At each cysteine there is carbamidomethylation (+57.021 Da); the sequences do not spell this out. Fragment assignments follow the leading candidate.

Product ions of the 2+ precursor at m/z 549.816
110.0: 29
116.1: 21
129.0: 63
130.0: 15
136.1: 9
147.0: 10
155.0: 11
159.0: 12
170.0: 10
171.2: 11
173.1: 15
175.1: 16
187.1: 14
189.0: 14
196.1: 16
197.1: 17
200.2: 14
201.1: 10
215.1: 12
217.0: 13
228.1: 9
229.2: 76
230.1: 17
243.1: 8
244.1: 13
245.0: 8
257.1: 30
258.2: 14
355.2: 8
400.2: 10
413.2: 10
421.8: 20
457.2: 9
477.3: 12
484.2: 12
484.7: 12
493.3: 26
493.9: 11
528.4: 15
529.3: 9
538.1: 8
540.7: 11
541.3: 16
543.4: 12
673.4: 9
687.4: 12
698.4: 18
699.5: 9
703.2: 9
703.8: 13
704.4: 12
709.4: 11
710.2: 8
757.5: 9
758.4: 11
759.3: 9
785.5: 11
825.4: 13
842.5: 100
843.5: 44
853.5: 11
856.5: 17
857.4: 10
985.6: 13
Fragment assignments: 147.0 y(1); 244.1 y(2); 400.2 y(3); 528.4 y(4); 698.4 y(6); 785.5 y(7); 842.5 y(8); 421.8 y(8)++; 985.6 y(9); 493.3 y(9)++; 257.1 b(2); 129.0 y(1)-H2O; 825.4 y(8)-NH3; 229.2 a(2); 540.7 precursor-H2O++; 699.5 y(6) M+1; 843.5 y(8) M+1
Proposed sequence: LE[Methyl]GSGLQRPK, probability 90%
PTMs: methylation on E2 | Monoisotopic mass: 1097.6193 Da | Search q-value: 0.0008

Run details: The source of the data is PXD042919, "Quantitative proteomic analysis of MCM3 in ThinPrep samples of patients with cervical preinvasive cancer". The origin of the sample is Homo sapiens. Conditions of this sample: material: cervical cytology cells (ThinPrep liquid-based sample); method: Orbitrap Fusion, DDA. The proteins were cleaved with trypsin. Expect fragment mass errors of up to 0.5 m/z.